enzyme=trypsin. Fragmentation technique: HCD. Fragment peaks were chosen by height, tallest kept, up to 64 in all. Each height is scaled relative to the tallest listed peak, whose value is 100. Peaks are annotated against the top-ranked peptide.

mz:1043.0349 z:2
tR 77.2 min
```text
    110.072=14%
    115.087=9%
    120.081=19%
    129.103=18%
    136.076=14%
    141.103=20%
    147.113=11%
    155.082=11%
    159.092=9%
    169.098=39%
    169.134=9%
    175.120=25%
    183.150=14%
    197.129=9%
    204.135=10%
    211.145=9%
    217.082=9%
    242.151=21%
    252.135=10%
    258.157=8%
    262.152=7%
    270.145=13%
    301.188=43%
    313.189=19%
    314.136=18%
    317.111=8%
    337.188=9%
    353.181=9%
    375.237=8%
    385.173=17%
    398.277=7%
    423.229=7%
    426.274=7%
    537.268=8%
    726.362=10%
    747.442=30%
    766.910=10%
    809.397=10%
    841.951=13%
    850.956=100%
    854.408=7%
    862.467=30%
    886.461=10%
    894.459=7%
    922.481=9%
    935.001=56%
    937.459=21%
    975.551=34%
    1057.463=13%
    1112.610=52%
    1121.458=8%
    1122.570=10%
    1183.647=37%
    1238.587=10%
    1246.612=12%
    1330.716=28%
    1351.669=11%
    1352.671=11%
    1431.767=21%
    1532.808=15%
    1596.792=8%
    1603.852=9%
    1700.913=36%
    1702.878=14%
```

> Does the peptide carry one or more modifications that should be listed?
None.

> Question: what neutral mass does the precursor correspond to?
The calculation (m/z − 1.00728) × 2 returns 2084.055 Da.

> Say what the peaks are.
y1 at 175.120; y2 at 262.152; y3 at 375.237; y7 at 747.442; y8 at 862.467; y9 at 975.551; y10 at 1112.610; y11 at 1183.647; y12 at 1330.716; y13 at 1431.767; y14 at 1532.808; y14++ at 766.910; y15 at 1603.852; y16 at 1700.913; y16++ at 850.956; y18++ at 935.001; b2 at 217.082; b3 at 314.136; b4 at 385.173; y16-H2O++ at 841.951; PA-CO internal at 141.103; PA internal at 169.098; PAT-H2O internal at 252.135; PAT internal at 270.145; PAPA internal at 337.188; immonium H at 110.072; immonium F at 120.081

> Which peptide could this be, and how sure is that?
TDPAPATTFAHLDATTVLSR
Posterior probability: 99%

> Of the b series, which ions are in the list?
b2, b3 and b4.

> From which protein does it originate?
ATP synthase subunit beta, chloroplastic (atpB, P20858), residues 335 to 354 (other genes whose proteins hold it: 16).